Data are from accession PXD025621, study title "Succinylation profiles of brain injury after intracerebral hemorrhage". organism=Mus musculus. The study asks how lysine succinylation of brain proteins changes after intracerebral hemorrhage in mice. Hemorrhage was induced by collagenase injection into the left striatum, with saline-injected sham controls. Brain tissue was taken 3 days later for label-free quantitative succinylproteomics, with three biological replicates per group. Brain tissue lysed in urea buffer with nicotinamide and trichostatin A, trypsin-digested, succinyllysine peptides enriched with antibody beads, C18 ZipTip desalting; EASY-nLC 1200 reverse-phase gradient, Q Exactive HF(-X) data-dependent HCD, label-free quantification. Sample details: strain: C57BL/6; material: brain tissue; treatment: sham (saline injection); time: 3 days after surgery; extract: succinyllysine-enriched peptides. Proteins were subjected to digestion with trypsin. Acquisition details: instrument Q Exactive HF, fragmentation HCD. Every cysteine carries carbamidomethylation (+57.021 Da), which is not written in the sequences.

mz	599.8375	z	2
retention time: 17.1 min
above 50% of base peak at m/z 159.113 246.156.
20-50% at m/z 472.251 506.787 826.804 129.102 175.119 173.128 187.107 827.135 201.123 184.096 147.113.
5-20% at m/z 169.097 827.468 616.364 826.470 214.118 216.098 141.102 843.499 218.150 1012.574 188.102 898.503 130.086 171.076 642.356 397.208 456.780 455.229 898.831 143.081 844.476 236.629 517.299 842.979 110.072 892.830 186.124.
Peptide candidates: {"VSPAK[Succinyl]VAEVAK": "99%"}
Modified residues: succinylation on K5; Chemical formula: C53H91N13O18; Monoisotopic mass: 1197.6605 Da; Share of listed intensity explained: 43%; Cleavages seen: 6 of 10; Source protein: Hydroxymethylglutaryl-CoA lyase, mitochondrial (Hmgcl, P38060); Location: 180-190; Observed mass: 1197.660 Da; Order not fixed by the main ion series: V1-S2, P3-A4, A7-V9
Annotated peaks: 159.113 is a2; 506.787 is y9^2; 129.102 is y1-H2O; 187.107 is b2; 201.123 is y2-NH3; 147.113 is y1; 169.097 is b2-H2O; 616.364 is y6; 826.470 is y7-H2O; 218.150 is y2; 1012.574 is y9; 130.086 is y1-NH3; 397.208 is internal-PAK[Succinyl]; 844.476 is y7; 517.299 is y5